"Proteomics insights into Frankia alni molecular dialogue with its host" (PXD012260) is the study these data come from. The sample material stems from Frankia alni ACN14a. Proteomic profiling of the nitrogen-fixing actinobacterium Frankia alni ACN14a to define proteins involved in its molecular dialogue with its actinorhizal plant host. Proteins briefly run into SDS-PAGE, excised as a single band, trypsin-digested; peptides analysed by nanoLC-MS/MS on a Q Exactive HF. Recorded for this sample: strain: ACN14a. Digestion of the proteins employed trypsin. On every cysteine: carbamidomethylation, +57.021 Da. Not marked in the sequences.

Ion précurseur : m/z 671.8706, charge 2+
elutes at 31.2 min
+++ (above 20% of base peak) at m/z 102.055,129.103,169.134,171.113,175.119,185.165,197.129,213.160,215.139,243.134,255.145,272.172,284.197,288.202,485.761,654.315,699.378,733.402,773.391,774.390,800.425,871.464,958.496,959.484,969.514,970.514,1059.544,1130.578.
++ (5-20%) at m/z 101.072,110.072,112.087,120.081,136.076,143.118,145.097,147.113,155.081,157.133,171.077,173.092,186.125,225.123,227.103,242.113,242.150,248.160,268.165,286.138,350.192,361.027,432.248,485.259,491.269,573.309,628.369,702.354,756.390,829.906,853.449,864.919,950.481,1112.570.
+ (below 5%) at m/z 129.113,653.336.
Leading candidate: LVATSATPENIAR
Match confidence: confident
Modifications: none | Formula: C57H99N17O20 | Monoisotopic mass: 1341.7252 Da | Precursor error: +1.1 ppm | Explained intensity: 41% | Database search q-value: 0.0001 | Protein's organism: Frankia alni | Residues whose order the peaks leave open: L1-V2, P8-A12
What each peak is:
- 175.119: y1 +R
- 699.378: y6
- 350.192: y6^2+
- 800.425: y7 +T
- 871.464: y8 +A
- 958.496: y9 +S
- 1059.544: y10 +T
- 1130.578: y11 +A
- 213.160: b2 +LV
- 284.197: b3 +A
- 853.449: y8-H2O
- 1112.570: y11-H2O
- 185.165: a2
- 102.055: immonium E
- 112.087: immonium R-NH3
- 129.113: immonium R
Probably co-isolated: ELEPVAEANVNR (2+), giving b2 243.134, y5 573.309, y6 702.354, y7 773.391, y9 969.514